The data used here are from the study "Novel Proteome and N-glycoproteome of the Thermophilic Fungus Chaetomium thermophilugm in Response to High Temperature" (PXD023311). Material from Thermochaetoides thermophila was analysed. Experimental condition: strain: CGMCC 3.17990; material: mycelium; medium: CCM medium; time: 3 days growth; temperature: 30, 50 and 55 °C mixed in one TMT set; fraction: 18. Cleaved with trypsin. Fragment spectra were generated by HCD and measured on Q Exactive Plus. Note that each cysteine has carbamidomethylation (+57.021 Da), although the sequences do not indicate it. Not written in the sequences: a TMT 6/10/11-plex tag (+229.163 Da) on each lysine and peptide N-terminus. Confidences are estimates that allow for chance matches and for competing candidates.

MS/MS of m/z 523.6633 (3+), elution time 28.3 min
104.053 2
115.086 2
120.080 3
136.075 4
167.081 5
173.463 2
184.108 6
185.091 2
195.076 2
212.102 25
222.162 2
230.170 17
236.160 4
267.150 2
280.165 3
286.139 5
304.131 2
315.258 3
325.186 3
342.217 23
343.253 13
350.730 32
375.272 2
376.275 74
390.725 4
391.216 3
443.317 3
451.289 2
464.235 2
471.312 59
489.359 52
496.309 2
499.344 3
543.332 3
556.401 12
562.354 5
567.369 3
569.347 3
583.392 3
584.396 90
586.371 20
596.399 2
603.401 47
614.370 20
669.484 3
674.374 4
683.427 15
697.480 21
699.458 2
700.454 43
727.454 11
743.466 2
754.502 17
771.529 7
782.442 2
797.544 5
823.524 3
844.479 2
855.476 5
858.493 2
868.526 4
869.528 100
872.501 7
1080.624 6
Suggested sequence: LQLLGDPNLK (99%)
Modifications: only the fixed ones; Chemical formula: C66[13C]8H127N15[15N]2O19; Explained intensity: 84%; Bonds covered: 9 of 9; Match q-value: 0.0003
What each peak is: 184.11 is internal PN-CO, 212.10 is internal PN, 230.17 is whole tag, 286.14 is internal LGD, 315.26 is a1, 325.19 is internal PNL, 342.22 is y4-NH3^2+, 343.25 is b1, 350.73 is y4^2+, 376.28 is y1, 443.32 is a2, 471.31 is b2, 489.36 is y2, 556.40 is a3, 567.37 is b3-NH3, 584.40 is b3, 586.37 is y3-NH3, 603.40 is y3, 669.48 is a4, 683.43 is y4-NH3, 697.48 is b4, 700.45 is y4, 754.50 is b5, 855.48 is y6-NH3, 869.53 is b6, 872.50 is y6, 1080.62 is b8